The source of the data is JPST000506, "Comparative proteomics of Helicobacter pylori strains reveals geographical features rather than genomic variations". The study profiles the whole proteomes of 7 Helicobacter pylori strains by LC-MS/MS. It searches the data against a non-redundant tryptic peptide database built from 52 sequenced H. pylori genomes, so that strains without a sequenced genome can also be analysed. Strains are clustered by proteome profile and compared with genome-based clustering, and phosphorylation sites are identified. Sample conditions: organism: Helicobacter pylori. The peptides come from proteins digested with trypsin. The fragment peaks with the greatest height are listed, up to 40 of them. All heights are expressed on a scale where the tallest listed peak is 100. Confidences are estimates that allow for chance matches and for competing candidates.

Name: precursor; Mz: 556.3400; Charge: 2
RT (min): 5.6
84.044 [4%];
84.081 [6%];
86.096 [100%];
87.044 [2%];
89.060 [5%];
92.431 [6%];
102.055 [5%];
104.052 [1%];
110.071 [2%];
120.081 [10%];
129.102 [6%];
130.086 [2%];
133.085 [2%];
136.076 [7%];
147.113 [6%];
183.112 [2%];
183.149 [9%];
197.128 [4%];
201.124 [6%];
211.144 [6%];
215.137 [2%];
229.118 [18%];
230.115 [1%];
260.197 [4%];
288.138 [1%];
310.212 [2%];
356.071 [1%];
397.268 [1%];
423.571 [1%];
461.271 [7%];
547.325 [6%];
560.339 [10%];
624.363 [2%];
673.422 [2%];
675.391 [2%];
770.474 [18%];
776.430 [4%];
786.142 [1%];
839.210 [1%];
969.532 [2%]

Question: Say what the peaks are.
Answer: y1 = 147.113, y2 = 260.197, y4 = 461.271, y5 = 560.339, y6 = 673.422, y7 = 770.474, b2 = 229.118, y1-H2O = 129.102, y1-NH3 = 130.086, a2 = 201.124, int. LP-CO = 183.149, int. LP = 211.144, int. PIV = 310.212, int. PIVSNL = 624.363, Imm-K-NH3 = 84.081, Imm-L/I = 86.096

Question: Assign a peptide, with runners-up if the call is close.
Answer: IDLPIVSNLK - very high, 99%

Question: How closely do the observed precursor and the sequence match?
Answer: Referenced to the computed m/z of 556.3397, the error is +0.5 ppm.

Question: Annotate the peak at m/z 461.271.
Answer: The peak at m/z 461.271 belongs to y4, i.e. the last 4 residues (SNLK), charge 1+.